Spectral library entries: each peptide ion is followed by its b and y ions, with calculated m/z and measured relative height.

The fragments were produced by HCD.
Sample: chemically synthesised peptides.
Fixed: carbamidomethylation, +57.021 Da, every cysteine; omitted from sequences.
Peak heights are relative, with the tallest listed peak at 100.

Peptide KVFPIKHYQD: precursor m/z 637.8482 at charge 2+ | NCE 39
134.045 = 11 [y1]
228.171 = 28 [b2]
262.103 = 19 [y2]
375.239 = 32 [b3]
425.167 = 13 [y3]
450.732 = 26 [y7^2]
524.267 = 5 [y8^2]
562.226 = 100 [y4]
585.376 = 2 [b5]
690.321 = 43 [y5]
713.471 = 3 [b6]
803.405 = 12 [y6]
850.530 = 2 [b7]
900.457 = 44 [y7]
1047.526 = 19 [y8]
1146.594 = 3 [y9]

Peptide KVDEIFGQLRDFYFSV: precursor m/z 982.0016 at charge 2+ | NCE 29
205.118 = 21 [y2]
228.171 = 10 [b2]
343.198 = 32 [b3]
352.187 = 10 [y3]
472.240 = 22 [b4]
585.324 = 42 [b5]
651.346 = 19 [b11^2]
724.880 = 30 [b12^2]
732.393 = 22 [b6]
789.414 = 11 [b7]
806.412 = 66 [b13^2]
879.946 = 100 [b14^2]
917.473 = 10 [b8]
923.462 = 71 [b15^2]
933.446 = 20 [y7]
1030.557 = 12 [b9]
1046.531 = 18 [y8]
1231.611 = 43 [y10]
1378.679 = 51 [y11]

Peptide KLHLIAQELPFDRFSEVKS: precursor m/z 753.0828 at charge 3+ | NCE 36
106.050 = 7 [y1]
234.145 = 100 [y2]
242.186 = 23 [b2]
303.210 = 4 [b5^2]
333.213 = 20 [y3]
338.729 = 8 [b6^2]
379.245 = 43 [b3]
402.758 = 19 [b7^2]
426.732 = 4 [y7^2]
467.279 = 38 [b8^2]
492.329 = 50 [b4]
523.821 = 5 [b9^2]
605.413 = 32 [b5]
606.306 = 13 [y10^2]
662.848 = 7 [y11^2]
676.450 = 24 [b6]
781.446 = 5 [b13^2]
804.509 = 19 [b7]
826.918 = 5 [y14^2]
852.457 = 11 [y7]
883.460 = 12 [y15^2]
933.552 = 46 [b8]
940.002 = 6 [y16^2]
963.018 = 35 [b16^2]
967.484 = 7 [y8]
1008.531 = 6 [y17^2]
1012.552 = 15 [b17^2]
1211.605 = 57 [y10]
1324.690 = 5 [y11]

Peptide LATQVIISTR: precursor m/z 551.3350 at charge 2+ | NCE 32
175.119 = 14 [y1]
185.128 = 28 [b2]
276.167 = 9 [y2]
286.176 = 7 [b3]
363.199 = 25 [y3]
408.751 = 1 [y7^2]
414.235 = 5 [b4]
459.274 = 4 [y8^2]
476.283 = 42 [y4]
513.303 = 8 [b5]
589.367 = 100 [y5]
626.387 = 2 [b6]
688.435 = 86 [y6]
816.494 = 33 [y7]
917.541 = 34 [y8]

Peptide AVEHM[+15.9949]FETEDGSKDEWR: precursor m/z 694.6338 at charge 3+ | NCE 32
171.113 = 42 [b2]
175.119 = 32 [y1]
300.155 = 5 [b3]
361.198 = 85 [y2]
367.185 = 17 [y5^2]
410.701 = 19 [y6^2]
437.214 = 30 [b4]
439.212 = 100 [y7^2]
490.241 = 39 [y3]
496.725 = 43 [y8^2]
584.250 = 18 [b5]
605.268 = 77 [y4]
611.770 = 30 [y10^2]
676.292 = 19 [y11^2]
731.318 = 11 [b6]
733.363 = 26 [y5]
749.826 = 32 [y12^2]
796.830 = 5 [b14^2]
820.395 = 17 [y6]
823.344 = 27 [y13^2]
860.361 = 41 [b7]
861.352 = 13 [b15^2]
877.416 = 52 [y7]
891.873 = 21 [y14^2]
956.394 = 12 [y15^2]
992.443 = 47 [y8]
1090.451 = 5 [b9]
1121.486 = 21 [y9]
1205.478 = 15 [b10]
1222.533 = 25 [y10]
1351.576 = 6 [y11]
1498.645 = 7 [y12]

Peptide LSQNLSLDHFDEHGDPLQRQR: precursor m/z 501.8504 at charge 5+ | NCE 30
175.119 = 3 [y1]
201.123 = 12 [b2]
234.145 = 17 [y5^3]
369.532 = 2 [y9^3]
399.241 = 100 [y6^2]
412.546 = 7 [y10^3]
443.225 = 3 [b4]
450.888 = 2 [y11^3]
456.754 = 1 [y7^2]
485.265 = 10 [y8^2]
499.911 = 2 [y12^3]
545.598 = 12 [y13^3]
553.794 = 6 [y9^2]
556.309 = 1 [b5]
583.940 = 12 [y14^3]
618.316 = 5 [y10^2]
621.635 = 9 [y15^3]
650.645 = 40 [y16^3]
675.829 = 6 [y11^2]
688.340 = 14 [y17^3]
726.354 = 18 [y18^3]
749.363 = 11 [y12^2]
797.474 = 2 [y6]
817.893 = 5 [y13^2]
875.406 = 5 [y14^2]
931.948 = 2 [y15^2]
975.464 = 5 [y16^2]

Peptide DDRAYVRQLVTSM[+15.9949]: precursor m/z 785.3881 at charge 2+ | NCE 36
166.053 = 54 [y1]
231.061 = 11 [b2]
253.085 = 55 [y2]
354.133 = 18 [y3]
387.162 = 35 [b3]
438.720 = 31 [b7^2]
453.201 = 5 [y4]
458.199 = 8 [b4]
502.749 = 15 [b8^2]
559.291 = 19 [b9^2]
608.825 = 19 [b10^2]
621.263 = 12 [b5]
659.349 = 20 [b11^2]
670.361 = 60 [y11^2]
702.865 = 27 [b12^2]
720.331 = 26 [b6]
727.875 = 100 [y12^2]
876.432 = 7 [b7]
1112.577 = 4 [y9]
1183.614 = 6 [y10]

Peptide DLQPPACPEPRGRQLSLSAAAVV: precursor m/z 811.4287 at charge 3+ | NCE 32
118.086 = 6 [y1]
217.155 = 9 [y2]
229.118 = 30 [b2]
357.177 = 9 [b3]
454.230 = 2 [b4]
712.920 = 11 [y14^2]
825.968 = 3 [y16^2]
905.983 = 2 [y17^2]
941.502 = 3 [y18^2]
990.028 = 23 [y19^2]
1037.529 = 2 [b19^2]
1038.555 = 100 [y20^2]
1073.047 = 4 [b20^2]
1102.584 = 4 [y21^2]
1108.566 = 11 [b21^2]
1158.100 = 1 [b22^2]

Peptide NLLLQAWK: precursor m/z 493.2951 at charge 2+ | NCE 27
147.113 = 5 [y1]
228.134 = 34 [b2]
333.192 = 10 [y2]
341.218 = 20 [b3]
379.732 = 2 [y6^2]
404.229 = 10 [y3]
436.274 = 2 [y7^2]
454.302 = 1 [b4]
532.288 = 14 [y4]
582.361 = 1 [b5]
645.372 = 57 [y5]
653.398 = 1 [b6]
758.456 = 100 [y6]
839.477 = 1 [b7]
871.540 = 3 [y7]

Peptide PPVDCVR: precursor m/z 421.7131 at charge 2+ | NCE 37
175.119 = 76 [y1]
195.113 = 3 [b2]
274.187 = 4 [y2]
373.187 = 18 [y6^2]
409.208 = 2 [b4]
434.218 = 49 [y3]
549.245 = 74 [y4]
648.313 = 70 [y5]
745.366 = 100 [y6]